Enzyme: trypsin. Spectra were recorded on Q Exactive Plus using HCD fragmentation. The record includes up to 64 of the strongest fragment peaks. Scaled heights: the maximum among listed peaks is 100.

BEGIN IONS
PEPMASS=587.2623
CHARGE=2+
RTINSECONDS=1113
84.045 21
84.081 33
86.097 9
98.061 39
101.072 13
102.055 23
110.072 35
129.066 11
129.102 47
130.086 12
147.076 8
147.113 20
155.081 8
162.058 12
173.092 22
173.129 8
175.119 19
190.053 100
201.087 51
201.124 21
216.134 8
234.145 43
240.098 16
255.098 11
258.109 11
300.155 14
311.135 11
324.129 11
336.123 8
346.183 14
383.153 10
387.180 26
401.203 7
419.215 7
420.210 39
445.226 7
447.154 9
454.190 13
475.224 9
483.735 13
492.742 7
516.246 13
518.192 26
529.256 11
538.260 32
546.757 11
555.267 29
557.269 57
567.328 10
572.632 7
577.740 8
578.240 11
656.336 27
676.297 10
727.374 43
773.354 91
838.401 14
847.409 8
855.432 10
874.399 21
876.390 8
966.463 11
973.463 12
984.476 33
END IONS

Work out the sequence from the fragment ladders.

The precursor at m/z 587.2623, charge 2+, has a neutral mass of 1172.510 Da.

The y series goes from the C-terminus, and its starting value is water plus a proton (19.018):
y1 147.113: +128.095 = K
y2 234.145: +87.032 = S
y? 420.210: +186.065 = a gap (could be W, or A + D, or E + G, in either order)
y? 557.269: +137.059 = H
y? 656.336: +99.067 = V
y? 727.374: +71.038 = A
y? 855.432: +128.058 = Q
y? 984.476: +129.044 = E
Mass difference, last y ion to MH+: 189.04 = M(+15.99) with the terminal +42.01

We read the b series from the N-terminus, starting from a proton (1.007):
b1 190.053: +189.046 = M(+15.99) with the terminal +42.01
b3 447.154: +257.101 = a gap (could be A + W, or C(+57.02) + P, or E + Q, in either order)
b4 518.192: +71.038 = A

So far the sequence reads [Acetyl]-M[Oxidation]EQAVH(186.065 Da)SK, with masses in place of the unread parts.

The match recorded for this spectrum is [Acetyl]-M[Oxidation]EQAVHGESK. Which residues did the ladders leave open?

GE accounts for the 186.065 gap (calc. 186.064).
Its calculated mass is 1172.513 Da, and the precursor gives 1172.510.

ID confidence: 0.99
Marked peaks: 147.113: y1, 234.145: y2, 420.210: y4, 557.269: y5, 656.336: y6, 727.374: y7, 855.432: y8, 984.476: y9, 492.742: y9²⁺, 190.053: b1, 447.154: b3, 518.192: b4, 129.102: y1-H2O, 130.086: y1-NH3, 216.134: y2-H2O, 838.401: y8-NH3, 419.215: y8-H2O²⁺, 966.463: y9-H2O, 483.735: y9-H2O²⁺, 255.098: b2-CH4SO, 454.190: b4-CH4SO, 876.390: b8-CH4SO, 162.058: a1, 555.267: p-CH4SO²⁺, 240.098: EQ-H2O internal, 258.109: EQ internal, 324.129: HGE internal, 84.045: imm. E-H2O, 84.081: imm. K-NH3, 101.072: imm. Q, 102.055: imm. E, 110.072: imm. H